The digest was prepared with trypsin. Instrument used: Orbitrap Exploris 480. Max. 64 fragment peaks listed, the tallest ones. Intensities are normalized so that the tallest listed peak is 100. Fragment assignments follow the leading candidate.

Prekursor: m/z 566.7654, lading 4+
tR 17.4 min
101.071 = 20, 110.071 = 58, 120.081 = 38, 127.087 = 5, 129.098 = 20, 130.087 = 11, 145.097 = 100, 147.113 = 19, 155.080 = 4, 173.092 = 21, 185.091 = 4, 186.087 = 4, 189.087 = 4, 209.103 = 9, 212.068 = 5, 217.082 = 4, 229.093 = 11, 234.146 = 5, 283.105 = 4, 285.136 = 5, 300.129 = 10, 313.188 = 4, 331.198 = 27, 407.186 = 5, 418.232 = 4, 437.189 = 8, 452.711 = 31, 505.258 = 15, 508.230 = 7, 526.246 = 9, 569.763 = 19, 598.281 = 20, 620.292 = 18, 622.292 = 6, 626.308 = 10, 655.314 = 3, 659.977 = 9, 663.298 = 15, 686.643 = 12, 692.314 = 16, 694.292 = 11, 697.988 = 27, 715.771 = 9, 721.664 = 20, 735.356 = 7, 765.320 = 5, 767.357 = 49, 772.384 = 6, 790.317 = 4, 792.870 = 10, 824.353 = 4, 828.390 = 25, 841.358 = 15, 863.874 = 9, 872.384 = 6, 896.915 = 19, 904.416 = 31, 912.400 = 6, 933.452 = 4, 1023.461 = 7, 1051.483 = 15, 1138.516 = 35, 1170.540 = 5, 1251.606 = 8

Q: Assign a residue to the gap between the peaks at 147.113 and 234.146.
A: The difference is 87.033, which corresponds to serine (S), residue mass 87.032.

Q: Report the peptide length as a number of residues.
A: Length: 21 residues.

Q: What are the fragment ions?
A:
- 110.071: Imm-H
- 120.081: Imm-F
- 130.087: y1-NH3
- 145.097: a2
- 147.113: y1
- 155.080: b2-H2O
- 173.092: b2
- 185.091: internal SP
- 186.087: internal AN
- 209.103: internal AH
- 229.093: internal NN
- 234.146: y2
- 285.136: internal FH
- 300.129: internal ANN
- 313.188: y3-H2O
- 331.198: y3
- 418.232: y4
- 437.189: internal NNAH
- 452.711: y8(2+)
- 505.258: y5
- 526.246: y9(2+)
- 569.763: y10(2+)
- 598.281: y16(3+)
- 620.292: y6
- 626.308: y11(2+)
- 659.977: y18(3+)
- 697.988: y19(3+)
- 721.664: y20(3+)
- 735.356: y13(2+)
- 767.357: y7
- 792.870: y14(2+)
- 828.390: y15(2+)
- 896.915: y16(2+)
- 904.416: y8
- 1051.483: y9
- 1138.516: y10
- 1251.606: y11

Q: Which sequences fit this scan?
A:
  TANNAHADAFISFHFDSSPSK - 99%

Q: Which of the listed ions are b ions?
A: b2.

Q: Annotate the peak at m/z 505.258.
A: Ion: y5. m/z: 505.258. Corresponds to the last 5 residues (SSPSK), charge 1+.

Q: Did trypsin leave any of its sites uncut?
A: Missed sites: 0.